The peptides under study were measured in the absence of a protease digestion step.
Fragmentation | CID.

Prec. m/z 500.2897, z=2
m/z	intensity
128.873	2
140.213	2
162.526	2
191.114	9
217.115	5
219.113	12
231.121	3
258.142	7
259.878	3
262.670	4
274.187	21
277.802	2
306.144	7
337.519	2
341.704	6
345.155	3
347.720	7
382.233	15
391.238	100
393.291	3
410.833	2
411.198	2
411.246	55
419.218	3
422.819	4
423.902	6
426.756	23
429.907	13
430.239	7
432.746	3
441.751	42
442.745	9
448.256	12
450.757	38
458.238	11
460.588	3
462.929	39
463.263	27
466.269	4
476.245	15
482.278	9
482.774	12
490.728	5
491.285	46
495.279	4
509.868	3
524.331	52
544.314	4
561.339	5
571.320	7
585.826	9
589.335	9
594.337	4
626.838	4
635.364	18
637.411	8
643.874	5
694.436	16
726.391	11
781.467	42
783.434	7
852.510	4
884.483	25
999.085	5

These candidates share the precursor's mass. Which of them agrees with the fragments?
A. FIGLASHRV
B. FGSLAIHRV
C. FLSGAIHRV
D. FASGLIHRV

Answer: D
The b and y ion matches total 8 for A, 10 for B, 10 for C and 17 for D.

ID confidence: 99%
Annotated peaks: 391.24 is y7^2, 411.25 is y3, 524.33 is y4, 491.29 is precursor-18^2, 781.47 is y7, 441.75 is b8^2, 426.76 is y8^2, 274.19 is y2, 694.44 is y6, 476.25 is b5, 382.23 is y7-18^2, 219.11 is b2, 448.26 is a5, 726.39 is b7, 458.24 is b5-18, 589.34 is b6, 637.41 is y5, 347.72 is y6^2, 306.14 is b3, 571.32 is b6-18, 561.34 is a6, 852.51 is y8, 262.67 is y4^2, 432.75 is b8-18^2, 345.16 is b4-18